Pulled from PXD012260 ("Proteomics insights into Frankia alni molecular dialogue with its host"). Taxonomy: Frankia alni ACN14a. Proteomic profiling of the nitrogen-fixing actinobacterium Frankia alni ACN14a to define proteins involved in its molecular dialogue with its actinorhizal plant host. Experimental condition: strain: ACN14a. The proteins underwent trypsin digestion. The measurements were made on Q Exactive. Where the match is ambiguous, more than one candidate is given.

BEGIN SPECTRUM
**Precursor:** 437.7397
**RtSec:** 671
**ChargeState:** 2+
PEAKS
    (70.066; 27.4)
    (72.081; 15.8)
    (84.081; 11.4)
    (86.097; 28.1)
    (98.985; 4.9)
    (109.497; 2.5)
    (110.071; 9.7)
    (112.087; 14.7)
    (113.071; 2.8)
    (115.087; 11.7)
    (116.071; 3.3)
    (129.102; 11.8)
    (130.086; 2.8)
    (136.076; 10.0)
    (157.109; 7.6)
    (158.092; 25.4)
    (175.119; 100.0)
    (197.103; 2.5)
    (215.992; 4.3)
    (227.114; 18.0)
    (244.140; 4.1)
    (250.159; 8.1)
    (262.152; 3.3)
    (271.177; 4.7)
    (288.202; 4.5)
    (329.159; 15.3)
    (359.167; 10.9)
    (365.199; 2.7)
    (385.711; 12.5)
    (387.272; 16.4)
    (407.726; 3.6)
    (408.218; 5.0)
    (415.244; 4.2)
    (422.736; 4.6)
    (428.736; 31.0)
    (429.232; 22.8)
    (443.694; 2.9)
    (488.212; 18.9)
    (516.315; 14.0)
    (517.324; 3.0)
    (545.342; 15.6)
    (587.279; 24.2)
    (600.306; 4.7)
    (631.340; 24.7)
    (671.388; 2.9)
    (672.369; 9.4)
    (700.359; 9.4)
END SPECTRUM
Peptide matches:
* SRDEVLR (secure, 99%)
PTMs: none; Molecular formula: C35H63N13O13; Intensity explained: 70%; Bonds covered: 5 of 6; Source protein: Methyltransferase (FRAAL4035, Q0RIJ1); Position in protein: 237-243; Order taken from the database: S1-R2
Annotation: 72.081 -> Imm-V, 86.097 -> Imm-L/I, 112.087 -> Imm-R-NH3, 157.109 -> y1-H2O+, 158.092 -> y1-NH3+, 175.119 -> y1+, 227.114 -> b2-NH3+, 244.140 -> b2+, 271.177 -> y2-NH3+, 288.202 -> y2+, 359.167 -> b3+, 385.711 -> y6-NH3++, 387.272 -> y3+, 428.736 -> precursor-H2O++, 429.232 -> precursor-NH3++, 488.212 -> b4+, 516.315 -> y4+, 587.279 -> b5+, 631.340 -> y5+, 672.369 -> a6+, 700.359 -> b6+